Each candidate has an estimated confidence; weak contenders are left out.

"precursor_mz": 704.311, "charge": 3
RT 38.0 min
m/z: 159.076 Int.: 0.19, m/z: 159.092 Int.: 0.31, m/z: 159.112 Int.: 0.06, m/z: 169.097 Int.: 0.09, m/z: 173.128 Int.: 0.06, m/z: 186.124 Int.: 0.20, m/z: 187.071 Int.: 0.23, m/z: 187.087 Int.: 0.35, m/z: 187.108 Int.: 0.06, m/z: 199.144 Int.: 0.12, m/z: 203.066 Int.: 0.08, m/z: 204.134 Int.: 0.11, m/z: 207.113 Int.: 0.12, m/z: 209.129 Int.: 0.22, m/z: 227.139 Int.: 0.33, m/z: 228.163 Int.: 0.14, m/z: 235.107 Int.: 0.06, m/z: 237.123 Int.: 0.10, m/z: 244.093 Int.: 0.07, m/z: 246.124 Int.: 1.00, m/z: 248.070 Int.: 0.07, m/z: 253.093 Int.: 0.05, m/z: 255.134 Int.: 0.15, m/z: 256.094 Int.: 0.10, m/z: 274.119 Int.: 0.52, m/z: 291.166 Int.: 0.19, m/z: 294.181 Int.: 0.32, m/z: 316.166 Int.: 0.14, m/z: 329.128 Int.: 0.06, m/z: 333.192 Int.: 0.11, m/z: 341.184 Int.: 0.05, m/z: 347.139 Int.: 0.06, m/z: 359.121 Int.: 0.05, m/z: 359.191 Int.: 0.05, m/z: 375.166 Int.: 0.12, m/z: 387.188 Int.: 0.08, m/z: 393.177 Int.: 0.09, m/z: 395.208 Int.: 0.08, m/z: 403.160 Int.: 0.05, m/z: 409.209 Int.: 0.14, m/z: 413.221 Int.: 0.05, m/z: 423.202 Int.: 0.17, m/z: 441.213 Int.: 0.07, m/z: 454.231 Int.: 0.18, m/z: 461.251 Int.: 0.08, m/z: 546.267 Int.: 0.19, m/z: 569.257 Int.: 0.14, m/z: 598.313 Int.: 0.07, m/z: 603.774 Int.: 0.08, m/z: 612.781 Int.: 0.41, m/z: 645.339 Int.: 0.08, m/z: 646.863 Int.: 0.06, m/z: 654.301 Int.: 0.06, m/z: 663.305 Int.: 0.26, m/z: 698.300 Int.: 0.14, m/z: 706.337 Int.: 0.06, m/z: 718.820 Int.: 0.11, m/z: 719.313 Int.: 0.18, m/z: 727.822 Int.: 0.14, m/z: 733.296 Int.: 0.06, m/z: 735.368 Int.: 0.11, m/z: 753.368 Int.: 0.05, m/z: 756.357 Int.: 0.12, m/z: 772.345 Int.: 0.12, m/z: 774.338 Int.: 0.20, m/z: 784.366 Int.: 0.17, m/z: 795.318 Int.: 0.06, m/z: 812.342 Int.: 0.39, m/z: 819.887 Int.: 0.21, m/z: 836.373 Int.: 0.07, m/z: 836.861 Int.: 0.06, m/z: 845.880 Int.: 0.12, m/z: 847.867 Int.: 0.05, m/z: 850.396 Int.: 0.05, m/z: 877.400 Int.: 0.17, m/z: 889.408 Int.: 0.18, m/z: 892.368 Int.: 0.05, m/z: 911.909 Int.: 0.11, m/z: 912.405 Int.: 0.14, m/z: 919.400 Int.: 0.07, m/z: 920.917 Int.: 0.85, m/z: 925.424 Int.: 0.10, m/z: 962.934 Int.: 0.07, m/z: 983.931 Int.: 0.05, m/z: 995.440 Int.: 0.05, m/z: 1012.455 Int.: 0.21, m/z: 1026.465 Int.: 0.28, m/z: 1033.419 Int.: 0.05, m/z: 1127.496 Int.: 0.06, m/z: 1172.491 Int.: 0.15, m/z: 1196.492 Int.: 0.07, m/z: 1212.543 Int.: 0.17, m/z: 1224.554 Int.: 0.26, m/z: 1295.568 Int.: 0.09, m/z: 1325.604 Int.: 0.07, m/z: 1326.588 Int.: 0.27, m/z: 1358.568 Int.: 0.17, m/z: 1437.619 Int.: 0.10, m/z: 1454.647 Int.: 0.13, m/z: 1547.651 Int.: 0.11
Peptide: ADSFFK[Carbamidomethyl]WC[Carbamidomethyl]SLNEDYSGK 0.90
PTMs: carbamidomethylation on K6 and carbamidomethylation on C8
Elemental formula: C94H131N23O31S
Theoretical neutral mass: 2109.9102 Da
Bonds covered: 13 of 16
Protein match: Fibronectin type-II domain-containing protein (A0A3Q2I719)
Position in protein: 70-86
Neutral mass: 2109.911 Da
Residues whose order the peaks leave open: A1-D2, S3-F4, G16-K17
Explained peaks: 812.342 y7, 159.092 Imm-W, 187.071 b2, 1012.455 y9, 186.124 y2-H2O, 159.076 a2, 291.166 y3, 454.231 y4, 1358.568 y11, 1172.491 y10, 569.257 y5, 698.300 y6, 845.880 y13²⁺, 772.345 y12²⁺, 204.134 y2, 256.094 b3-H2O, 925.424 y8, 962.934 y15²⁺, 187.108 y2-NH3, 795.318 y7-NH3, 995.440 y9-NH3, 403.160 b4-H2O, 359.121 int. NED

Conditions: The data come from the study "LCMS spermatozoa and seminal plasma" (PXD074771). The sample was prepared from Equus caballus. Conditions of this sample: material: seminal plasma. Protease used: trypsin. Acquired on Q Exactive HF with HCD.